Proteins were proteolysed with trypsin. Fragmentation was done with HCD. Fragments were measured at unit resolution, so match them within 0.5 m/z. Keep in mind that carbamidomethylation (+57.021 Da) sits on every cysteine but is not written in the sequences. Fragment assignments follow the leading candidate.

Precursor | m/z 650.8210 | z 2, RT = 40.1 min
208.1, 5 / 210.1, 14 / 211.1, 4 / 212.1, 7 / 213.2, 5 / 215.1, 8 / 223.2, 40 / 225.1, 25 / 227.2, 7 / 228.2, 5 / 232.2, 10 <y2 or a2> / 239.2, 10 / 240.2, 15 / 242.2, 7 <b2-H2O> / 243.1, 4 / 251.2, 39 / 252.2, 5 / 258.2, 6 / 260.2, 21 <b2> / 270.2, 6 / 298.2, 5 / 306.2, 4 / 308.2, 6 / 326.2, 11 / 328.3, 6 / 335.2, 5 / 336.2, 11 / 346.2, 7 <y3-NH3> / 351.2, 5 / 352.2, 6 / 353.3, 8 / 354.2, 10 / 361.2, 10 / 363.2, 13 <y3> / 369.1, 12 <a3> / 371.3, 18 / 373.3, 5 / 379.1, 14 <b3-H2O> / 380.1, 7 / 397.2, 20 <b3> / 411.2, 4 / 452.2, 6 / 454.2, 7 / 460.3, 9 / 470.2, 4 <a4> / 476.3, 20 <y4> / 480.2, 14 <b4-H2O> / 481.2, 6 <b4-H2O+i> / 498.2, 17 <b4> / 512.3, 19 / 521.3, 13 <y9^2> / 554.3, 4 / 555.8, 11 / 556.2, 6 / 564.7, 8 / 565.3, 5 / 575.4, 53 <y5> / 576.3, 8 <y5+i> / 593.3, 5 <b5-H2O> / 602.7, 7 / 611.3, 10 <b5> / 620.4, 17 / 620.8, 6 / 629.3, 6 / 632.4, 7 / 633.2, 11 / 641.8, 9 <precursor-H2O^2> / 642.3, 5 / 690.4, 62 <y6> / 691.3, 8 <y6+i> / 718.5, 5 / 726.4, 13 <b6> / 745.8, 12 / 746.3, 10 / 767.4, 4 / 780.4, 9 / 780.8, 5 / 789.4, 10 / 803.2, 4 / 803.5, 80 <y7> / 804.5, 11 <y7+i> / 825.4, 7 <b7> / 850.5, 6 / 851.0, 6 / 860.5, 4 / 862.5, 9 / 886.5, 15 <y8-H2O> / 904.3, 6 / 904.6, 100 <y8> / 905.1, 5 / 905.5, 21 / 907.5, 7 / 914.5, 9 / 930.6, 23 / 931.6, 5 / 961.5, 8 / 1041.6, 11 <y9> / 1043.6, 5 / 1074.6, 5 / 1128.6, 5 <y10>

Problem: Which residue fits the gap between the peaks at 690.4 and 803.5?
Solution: The spacing comes out at 113.1. That corresponds to leucine or isoleucine (L/I), residue mass 113.1.

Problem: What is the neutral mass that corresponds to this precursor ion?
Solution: Neutral mass = 2 × (m/z − 1.00728) = 1299.627 Da.

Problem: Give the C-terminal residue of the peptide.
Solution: Arginine (R)

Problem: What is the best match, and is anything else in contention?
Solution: [+43.0058]-ESHTIDVLMGR
Assignment confidence: very likely, 90%

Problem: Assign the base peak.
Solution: m/z 904.6 represents y8, namely the last 8 residues (TIDVLMGR), charge 1+.

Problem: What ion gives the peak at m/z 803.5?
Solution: The peak at m/z 803.5 comes from y7, that is, the last 7 residues (IDVLMGR), charge 1+.

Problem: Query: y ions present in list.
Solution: y3, y4, y5, y6, y7, y8, y9 and y10.